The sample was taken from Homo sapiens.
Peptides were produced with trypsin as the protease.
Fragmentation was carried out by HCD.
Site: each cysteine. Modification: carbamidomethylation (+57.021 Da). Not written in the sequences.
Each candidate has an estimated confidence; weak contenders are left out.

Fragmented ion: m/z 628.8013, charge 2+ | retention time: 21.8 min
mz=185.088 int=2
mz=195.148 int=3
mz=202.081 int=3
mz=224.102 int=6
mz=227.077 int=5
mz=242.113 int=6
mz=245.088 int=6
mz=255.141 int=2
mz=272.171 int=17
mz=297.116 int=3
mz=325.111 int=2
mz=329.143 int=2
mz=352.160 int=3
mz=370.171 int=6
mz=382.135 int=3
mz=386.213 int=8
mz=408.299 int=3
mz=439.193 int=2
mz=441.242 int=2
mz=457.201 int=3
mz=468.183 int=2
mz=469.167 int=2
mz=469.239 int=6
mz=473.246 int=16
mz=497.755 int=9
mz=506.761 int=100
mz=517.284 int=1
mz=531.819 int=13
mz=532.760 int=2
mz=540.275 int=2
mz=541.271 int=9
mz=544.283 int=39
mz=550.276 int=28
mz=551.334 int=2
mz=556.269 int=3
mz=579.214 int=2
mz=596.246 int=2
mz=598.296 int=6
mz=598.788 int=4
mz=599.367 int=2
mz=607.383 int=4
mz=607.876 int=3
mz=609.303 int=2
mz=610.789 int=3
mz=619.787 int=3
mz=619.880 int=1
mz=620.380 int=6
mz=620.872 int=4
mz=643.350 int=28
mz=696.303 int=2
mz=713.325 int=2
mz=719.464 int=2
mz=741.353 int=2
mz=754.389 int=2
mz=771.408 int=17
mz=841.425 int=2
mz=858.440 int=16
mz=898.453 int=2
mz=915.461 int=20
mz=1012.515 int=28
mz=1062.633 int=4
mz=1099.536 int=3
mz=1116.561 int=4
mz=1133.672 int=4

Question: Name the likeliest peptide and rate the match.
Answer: [Carbamyl]-NSPGSQVASNPR
Match confidence: near certain
Runners-up: none close

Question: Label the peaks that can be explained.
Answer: 202.081 (internal-SN) | 224.102 (internal-SPG-H2O) | 227.077 (b2-H2O) | 242.113 (internal-SPG) | 245.088 (b2) | 272.171 (y2) | 325.111 (b3-NH3) | 329.143 (internal-SPGS) | 370.171 (internal-PGSQ) | 382.135 (b4-NH3) | 386.213 (y3) | 468.183 (b5-H2O) | 469.167 (b5-NH3) | 469.239 (internal-PGSQV) | 473.246 (y4) | 497.755 (y10-H2O^2) | 506.761 (y10^2) | 540.275 (internal-PGSQVA) | 541.271 (y11-H2O^2) | 544.283 (y5) | 550.276 (y11^2) | 596.246 (b6-H2O) | 643.350 (y6) | 713.325 (b7) | 754.389 (y7-NH3) | 771.408 (y7) | 858.440 (y8) | 915.461 (y9) | 1012.515 (y10) | 1099.536 (y11)